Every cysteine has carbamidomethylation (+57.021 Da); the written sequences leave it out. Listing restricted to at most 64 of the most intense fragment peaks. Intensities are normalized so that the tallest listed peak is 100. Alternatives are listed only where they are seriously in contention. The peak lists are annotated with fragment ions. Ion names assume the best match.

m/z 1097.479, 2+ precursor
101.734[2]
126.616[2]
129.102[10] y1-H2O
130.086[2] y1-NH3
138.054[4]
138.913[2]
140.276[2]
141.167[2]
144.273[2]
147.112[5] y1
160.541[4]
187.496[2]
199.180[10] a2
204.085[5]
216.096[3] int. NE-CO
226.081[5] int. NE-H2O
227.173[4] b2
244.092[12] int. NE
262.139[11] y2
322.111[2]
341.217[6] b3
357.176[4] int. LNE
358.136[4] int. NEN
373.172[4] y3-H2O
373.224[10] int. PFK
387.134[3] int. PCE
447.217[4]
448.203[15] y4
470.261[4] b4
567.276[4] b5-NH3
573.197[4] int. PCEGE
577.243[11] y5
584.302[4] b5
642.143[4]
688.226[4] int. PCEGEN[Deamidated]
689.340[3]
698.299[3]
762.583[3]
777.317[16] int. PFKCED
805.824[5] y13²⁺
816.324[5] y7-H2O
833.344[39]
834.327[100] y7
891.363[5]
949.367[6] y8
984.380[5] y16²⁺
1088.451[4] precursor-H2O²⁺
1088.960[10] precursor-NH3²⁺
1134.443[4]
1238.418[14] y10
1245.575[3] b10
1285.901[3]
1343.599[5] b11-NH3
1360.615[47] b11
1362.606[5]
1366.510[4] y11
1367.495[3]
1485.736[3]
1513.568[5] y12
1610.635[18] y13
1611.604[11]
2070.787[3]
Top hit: LLNENPFKCEDPCEGEN[Deamidated]K (99%)
PTMs: deamidation on N17
Formula: C91H140N24O35S2
From protein: A-kinase anchor protein 4 (AKAP4, Q5JQC9)
Taxon: Homo sapiens

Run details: Sample origin: Homo sapiens. Sample conditions: material: ejaculated spermatozoa. Protease for the digest: trypsin. Fragmentation was done with HCD.